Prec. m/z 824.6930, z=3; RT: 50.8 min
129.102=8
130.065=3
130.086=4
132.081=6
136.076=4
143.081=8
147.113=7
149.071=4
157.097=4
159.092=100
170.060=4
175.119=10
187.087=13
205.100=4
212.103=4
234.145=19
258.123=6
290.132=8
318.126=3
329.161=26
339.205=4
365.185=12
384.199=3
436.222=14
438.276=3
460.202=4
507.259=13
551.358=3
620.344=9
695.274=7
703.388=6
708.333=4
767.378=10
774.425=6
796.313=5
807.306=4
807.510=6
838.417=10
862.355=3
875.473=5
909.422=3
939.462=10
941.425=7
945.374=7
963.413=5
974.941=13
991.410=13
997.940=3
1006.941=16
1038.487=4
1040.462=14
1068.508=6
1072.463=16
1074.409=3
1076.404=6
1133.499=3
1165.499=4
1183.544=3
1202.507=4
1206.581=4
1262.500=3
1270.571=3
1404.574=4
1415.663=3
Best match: AAWMMDREPNSDETAM[Oxidation]LAAMSK [99%]
Chemical formula: C101H162N28O36S4
Precursor error: -0.7 ppm
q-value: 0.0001
Measured neutral mass: 2471.057 Da
Annotated peaks:
129.102=8 "y1-H2O"
130.065=3 "?"
130.086=4 "y1-NH3"
132.081=6 "?"
136.076=4 "?"
143.081=8 "b2"
147.113=7 "y1"
149.071=4 "?"
157.097=4 "?"
159.092=100 "immonium W"
170.060=4 "?"
175.119=10 "?"
187.087=13 "?"
205.100=4 "?"
212.103=4 "internal-PN"
234.145=19 "y2"
258.123=6 "internal-AW"
290.132=8 "internal-WM-CO"
318.126=3 "internal-WM"
329.161=26 "b3"
339.205=4 "?"
365.185=12 "y3"
384.199=3 "?"
436.222=14 "y4"
438.276=3 "?"
460.202=4 "b4"
507.259=13 "y5"
551.358=3 "?"
620.344=9 "y6"
695.274=7 "?"
703.388=6 "?"
708.333=4 "?"
767.378=10 "y7"
774.425=6 "?"
796.313=5 "?"
807.306=4 "?"
807.510=6 "?"
838.417=10 "y8"
862.355=3 "?"
875.473=5 "?"
909.422=3 "y17-CH4SO++"
939.462=10 "y9"
941.425=7 "y17++"
945.374=7 "?"
963.413=5 "a8"
974.941=13 "y18-CH4SO++"
991.410=13 "b8"
997.940=3 "y18-H2O++"
1006.941=16 "y18++"
1038.487=4 "?"
1040.462=14 "y19-CH4SO++"
1068.508=6 "y10"
1072.463=16 "y19++"
1074.409=3 "?"
1076.404=6 "?"
1133.499=3 "y20-CH4SO++"
1165.499=4 "y20++"
1183.544=3 "y11"
1202.507=4 "b10"
1206.581=4 "?"
1262.500=3 "?"
1270.571=3 "y12"
1404.574=4 "b12"
1415.663=3 "?"

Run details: The sample: organism: Metallosphaera javensis; material: whole cells; treatment: none (host monoculture). Digestion enzyme: trypsin. How were the spectra acquired? On Orbitrap Exploris 480, using HCD.